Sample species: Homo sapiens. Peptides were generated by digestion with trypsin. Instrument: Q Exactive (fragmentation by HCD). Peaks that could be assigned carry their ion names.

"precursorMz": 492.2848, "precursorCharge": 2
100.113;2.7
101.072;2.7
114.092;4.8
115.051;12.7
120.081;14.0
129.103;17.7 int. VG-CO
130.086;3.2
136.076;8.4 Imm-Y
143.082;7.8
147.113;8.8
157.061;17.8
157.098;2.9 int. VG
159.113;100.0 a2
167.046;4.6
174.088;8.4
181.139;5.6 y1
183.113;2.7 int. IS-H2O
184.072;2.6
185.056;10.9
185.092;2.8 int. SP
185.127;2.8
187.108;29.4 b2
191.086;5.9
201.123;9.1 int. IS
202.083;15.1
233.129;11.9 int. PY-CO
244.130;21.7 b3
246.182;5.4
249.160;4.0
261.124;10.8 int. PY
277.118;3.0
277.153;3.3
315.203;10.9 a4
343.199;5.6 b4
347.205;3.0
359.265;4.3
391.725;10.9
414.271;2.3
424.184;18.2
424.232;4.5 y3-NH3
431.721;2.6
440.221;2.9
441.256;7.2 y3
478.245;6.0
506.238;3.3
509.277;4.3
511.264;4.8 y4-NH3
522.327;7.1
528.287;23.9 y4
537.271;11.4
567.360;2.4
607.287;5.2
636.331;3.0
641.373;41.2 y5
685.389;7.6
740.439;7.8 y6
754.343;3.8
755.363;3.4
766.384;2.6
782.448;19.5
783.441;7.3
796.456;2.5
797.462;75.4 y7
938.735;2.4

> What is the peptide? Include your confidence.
{"SVGVISPYR(+6.02)": "high, 99%"}

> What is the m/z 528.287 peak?
Ion y4 is the peak at m/z 528.287: the last 4 residues (SPYR), charge 1+.